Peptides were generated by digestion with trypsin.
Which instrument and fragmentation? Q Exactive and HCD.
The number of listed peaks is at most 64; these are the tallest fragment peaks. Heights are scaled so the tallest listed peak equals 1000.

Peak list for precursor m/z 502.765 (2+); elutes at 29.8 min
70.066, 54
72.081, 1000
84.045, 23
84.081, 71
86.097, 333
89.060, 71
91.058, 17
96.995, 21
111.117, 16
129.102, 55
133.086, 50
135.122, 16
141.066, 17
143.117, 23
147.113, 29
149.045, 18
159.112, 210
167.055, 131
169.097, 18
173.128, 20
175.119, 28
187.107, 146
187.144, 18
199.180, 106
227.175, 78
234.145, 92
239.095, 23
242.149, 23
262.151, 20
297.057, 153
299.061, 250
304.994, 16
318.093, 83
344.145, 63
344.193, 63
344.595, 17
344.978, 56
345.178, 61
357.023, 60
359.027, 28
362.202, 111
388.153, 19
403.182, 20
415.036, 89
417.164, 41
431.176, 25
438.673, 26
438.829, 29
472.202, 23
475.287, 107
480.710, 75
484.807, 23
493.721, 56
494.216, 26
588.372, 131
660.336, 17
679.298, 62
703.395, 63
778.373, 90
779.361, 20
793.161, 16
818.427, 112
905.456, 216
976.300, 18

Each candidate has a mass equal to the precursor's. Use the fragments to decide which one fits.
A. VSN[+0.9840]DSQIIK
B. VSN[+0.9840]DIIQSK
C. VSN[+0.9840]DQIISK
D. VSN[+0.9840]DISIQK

Which one? B, VSN[+0.9840]DIIQSK.

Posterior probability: 99%
Fragment matches: immonium V (72.08) | immonium Q-NH3 (84.05) | immonium K-NH3 (84.08) | immonium L/I (86.10) | y1-H2O (129.10) | y1 (147.11) | a2 (159.11) | b2-H2O (169.10) | b2 (187.11) | int(II-CO) (199.18) | int(II) (227.18) | y2 (234.15) | int(IQ) (242.15) | int(SN[+0.9840]D) (318.09) | int(N[+0.9840]DI) (344.15) | y3-H2O (344.19) | y3-NH3 (345.18) | y3 (362.20) | b4 (417.16) | int(SN[+0.9840]DI) (431.18) | y4 (475.29) | y5 (588.37) | y6 (703.40) | y7 (818.43) | y8 (905.46)